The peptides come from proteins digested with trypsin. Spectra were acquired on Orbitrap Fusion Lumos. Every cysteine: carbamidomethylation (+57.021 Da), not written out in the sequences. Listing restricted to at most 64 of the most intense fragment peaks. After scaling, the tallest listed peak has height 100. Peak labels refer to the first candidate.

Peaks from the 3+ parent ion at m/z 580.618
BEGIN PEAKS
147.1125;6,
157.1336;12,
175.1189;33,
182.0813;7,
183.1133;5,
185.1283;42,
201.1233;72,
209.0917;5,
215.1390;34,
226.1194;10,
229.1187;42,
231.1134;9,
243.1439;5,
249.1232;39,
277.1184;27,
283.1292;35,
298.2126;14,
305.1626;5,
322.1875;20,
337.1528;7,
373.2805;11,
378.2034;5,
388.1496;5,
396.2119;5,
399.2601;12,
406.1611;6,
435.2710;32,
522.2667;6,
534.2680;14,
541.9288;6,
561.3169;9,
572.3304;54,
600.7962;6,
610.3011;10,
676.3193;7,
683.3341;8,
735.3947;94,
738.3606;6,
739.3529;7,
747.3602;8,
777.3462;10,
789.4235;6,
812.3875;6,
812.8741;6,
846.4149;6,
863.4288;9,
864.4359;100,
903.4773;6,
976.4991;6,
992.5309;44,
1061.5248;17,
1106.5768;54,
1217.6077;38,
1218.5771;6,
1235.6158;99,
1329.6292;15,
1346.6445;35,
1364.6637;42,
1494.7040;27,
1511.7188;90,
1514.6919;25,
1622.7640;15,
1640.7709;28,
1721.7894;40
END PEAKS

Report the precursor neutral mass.
Using (m/z − 1.00728) × 3, the mass is 1738.832 Da.

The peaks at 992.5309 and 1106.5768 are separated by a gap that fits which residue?
The gap amounts to 114.0459; the matching residue is asparagine (N) at residue mass 114.0429.

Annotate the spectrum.
ion	m/z
y6	864.4359
y9	1235.6158
y5	735.3947
y11	1511.7188
a2	201.1233
y4	572.3304
y8	1106.5768
y7	992.5309
b2	229.1187
y10	1364.6637
int EF-CO	249.1232
y9-H2O	1217.6077
y10-H2O	1346.6445
y1	175.1189
y3	435.2710
y12	1640.7709
int EF	277.1184
y11-NH3	1494.7040
y2	322.1875
y12-H2O	1622.7640
y11-H2O²⁺	747.3602
int EFE	406.1611
y2-NH3	305.1626
int EFE-H2O	388.1496
int NK	243.1439

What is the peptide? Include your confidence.
VEFEENKEYHLFR, confident, 99%

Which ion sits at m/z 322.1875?
That's y2 at m/z 322.1875, in other words the last 2 residues (FR), charge 1+.